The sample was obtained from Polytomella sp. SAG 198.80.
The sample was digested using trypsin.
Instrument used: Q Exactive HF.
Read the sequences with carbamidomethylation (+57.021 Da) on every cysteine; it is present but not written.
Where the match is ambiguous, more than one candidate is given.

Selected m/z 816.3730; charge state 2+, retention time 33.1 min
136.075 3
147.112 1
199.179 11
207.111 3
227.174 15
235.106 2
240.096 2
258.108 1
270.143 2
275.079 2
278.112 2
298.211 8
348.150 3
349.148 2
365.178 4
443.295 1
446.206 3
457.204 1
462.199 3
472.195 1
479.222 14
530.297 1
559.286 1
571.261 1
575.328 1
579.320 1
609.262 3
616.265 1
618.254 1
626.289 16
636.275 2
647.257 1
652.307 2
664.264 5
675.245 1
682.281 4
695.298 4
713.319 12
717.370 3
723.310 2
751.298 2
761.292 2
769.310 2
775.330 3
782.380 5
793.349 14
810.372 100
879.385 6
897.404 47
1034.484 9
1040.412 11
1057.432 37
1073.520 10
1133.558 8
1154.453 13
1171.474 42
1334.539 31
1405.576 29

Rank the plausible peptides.
- LLAYNCSPSFNW[+31.9898]K (high)

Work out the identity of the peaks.
147.11  y1
365.18  y2
479.22  y3
626.29  y4
713.32  y5
810.37  y6
897.40  y7
1057.43  y8
1171.47  y9
1334.54  y10
1405.58  y11
227.17  b2
298.21  b3
348.15  y2-NH3
462.20  y3-NH3
609.26  y4-NH3
793.35  y6-NH3
879.39  y7-H2O
1040.41  y8-NH3
1154.45  y9-NH3
199.18  a2
207.11  int AY-CO
235.11  int AY
275.08  int NC
278.11  int YN
349.15  int AYN
664.26  int PSFNW[+31.9898]
136.08  imm Y

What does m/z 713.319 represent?
The ion y5 gives the peak at m/z 713.319; it corresponds to the last 5 residues (SFNWK), charge 1+.

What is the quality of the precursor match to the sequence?
Computed m/z 816.3798, giving -8.3 ppm error.

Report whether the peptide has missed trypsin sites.
No.